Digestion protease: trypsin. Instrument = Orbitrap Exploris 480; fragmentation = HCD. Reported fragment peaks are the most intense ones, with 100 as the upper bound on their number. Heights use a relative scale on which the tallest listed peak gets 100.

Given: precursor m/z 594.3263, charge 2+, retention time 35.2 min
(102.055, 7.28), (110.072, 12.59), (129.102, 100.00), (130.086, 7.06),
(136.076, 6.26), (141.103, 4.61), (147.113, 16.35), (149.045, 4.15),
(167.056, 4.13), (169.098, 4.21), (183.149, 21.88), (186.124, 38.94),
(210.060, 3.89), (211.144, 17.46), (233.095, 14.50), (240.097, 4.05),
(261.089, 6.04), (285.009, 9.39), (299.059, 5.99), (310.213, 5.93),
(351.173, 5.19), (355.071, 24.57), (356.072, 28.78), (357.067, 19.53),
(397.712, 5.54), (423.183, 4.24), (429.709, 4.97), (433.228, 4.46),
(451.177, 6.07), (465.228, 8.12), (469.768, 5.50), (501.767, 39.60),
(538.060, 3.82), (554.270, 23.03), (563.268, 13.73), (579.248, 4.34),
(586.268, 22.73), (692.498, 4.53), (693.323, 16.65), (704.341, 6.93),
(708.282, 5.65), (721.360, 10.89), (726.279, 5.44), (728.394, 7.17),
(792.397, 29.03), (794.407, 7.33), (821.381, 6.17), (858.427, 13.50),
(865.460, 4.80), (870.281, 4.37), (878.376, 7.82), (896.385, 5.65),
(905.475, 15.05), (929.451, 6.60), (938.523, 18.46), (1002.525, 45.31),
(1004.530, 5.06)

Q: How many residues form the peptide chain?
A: Residue count: 11.

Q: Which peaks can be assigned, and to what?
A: 102.055 = immonium E; 129.102 = y1-H2O; 130.086 = y1-NH3; 147.113 = y1; 169.098 = b2-NH3; 186.124 = b2; 310.213 = internal-PLV; 469.768 = y9-CH4SO 2+; 501.767 = y9 2+; 693.323 = y6; 728.394 = y7-CH4SO; 792.397 = y7; 905.475 = y8; 938.523 = y9-CH4SO; 1002.525 = y9

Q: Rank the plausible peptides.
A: GKPLVEQM[+15.9949]AAK
Probability correct: 99%
Other possibilities: none

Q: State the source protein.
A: rRNA methyltransferase (RL0411, Q1MMA0, Rhizobium johnstonii), residues 59 to 69 (shared; other genes: 7).

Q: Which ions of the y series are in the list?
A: y1, y6, y7, y8 and y9.

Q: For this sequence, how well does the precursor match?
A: Theoretical m/z 594.3263; mass error 0.0 ppm.

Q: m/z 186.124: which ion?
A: m/z 186.124 is labelled b2, which refers to the first 2 residues (GK), charge 1+.